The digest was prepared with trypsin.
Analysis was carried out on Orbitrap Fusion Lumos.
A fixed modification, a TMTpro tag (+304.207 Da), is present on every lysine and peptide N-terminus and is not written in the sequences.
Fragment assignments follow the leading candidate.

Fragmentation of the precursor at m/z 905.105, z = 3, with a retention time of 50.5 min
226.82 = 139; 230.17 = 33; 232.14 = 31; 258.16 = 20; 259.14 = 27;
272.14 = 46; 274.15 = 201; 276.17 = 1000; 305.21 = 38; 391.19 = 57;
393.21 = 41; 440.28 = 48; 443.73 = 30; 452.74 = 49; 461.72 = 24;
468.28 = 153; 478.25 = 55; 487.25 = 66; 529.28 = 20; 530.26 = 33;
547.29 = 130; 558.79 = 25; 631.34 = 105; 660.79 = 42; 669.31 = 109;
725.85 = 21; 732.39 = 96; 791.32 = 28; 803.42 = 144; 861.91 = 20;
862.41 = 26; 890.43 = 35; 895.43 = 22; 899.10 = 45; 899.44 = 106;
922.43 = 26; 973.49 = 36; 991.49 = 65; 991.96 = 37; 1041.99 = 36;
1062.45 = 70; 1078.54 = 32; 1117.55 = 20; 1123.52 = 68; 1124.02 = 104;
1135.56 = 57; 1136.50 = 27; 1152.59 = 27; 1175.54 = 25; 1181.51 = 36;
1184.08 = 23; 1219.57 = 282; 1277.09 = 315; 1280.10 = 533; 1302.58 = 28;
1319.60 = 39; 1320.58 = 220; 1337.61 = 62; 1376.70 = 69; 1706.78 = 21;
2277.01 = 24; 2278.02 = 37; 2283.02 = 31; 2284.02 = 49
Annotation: 276.17 y2 +TR; 391.19 y3 +D; 547.29 y4 +R; 274.15 y4^2+; 922.43 y7 +PYD; 461.72 y7^2+; 1337.61 y12; 669.31 y12^2+; 725.85 y13^2+ +L; 861.91 y16^2+ +SGQ; 1041.99 y20^2+; 1123.52 y21^2+ +Y; 468.28 b1 +Y; 631.34 b2 +Y; 732.39 b3 +T; 803.42 b4 +A; 1078.54 b7 +TSS; 1135.56 b8 +G; 1376.70 b10 +QL; 1219.57 b20^2+; 258.16 y2-H2O; 259.14 y2-NH3; 529.28 y4-H2O; 530.26 y4-NH3; 1136.50 y10-NH3; 1319.60 y12-H2O; 1320.58 y12-NH3; 660.79 y12-NH3^2+; 973.49 b6-H2O; 1117.55 b8-H2O; 440.28 a1; 899.10 p-H2O^3+; 899.44 p-NH3^3+; 272.14 internal DR; 305.21 cleaved tag; 862.41 y16^2+ isotope; 1124.02 y21^2+ isotope
Leading candidate: YYTATSSGQLPSGSSPYDRDTR [0.99]
Mods: only the fixed ones; Share of listed intensity explained: 66%; Bonds covered: 13 of 21; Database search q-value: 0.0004; Measured neutral mass: 2712.293 Da; Order not shown by the fragments: T5-S6, P11-S15, P16-D18, T21-R22